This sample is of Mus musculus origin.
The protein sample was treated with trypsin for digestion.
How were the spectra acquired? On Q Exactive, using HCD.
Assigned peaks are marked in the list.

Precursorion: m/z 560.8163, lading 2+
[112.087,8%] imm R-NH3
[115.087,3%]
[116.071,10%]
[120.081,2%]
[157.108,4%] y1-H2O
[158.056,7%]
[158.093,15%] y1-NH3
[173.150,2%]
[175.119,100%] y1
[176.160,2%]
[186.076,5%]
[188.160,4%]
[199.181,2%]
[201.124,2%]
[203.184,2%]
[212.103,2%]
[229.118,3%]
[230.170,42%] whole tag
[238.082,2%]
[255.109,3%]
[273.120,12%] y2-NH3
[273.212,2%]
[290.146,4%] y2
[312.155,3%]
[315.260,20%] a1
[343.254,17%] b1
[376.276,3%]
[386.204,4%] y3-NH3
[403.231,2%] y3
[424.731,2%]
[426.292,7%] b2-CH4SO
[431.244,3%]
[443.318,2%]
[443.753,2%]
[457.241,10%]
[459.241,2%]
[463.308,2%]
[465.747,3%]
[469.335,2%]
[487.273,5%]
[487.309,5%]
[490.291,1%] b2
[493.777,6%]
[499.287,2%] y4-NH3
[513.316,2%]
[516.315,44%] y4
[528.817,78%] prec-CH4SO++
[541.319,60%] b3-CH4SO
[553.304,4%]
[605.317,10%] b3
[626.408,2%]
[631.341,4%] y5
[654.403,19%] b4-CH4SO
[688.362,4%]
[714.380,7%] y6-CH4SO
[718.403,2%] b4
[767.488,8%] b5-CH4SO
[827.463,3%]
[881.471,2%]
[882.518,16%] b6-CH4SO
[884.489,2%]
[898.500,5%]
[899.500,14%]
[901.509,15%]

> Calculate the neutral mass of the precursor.
It comes to 1119.618 Da, via (m/z − 1.00728) × 2.

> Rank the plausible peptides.
(tmt)-LM(ox)DLLDR, near certain, 99%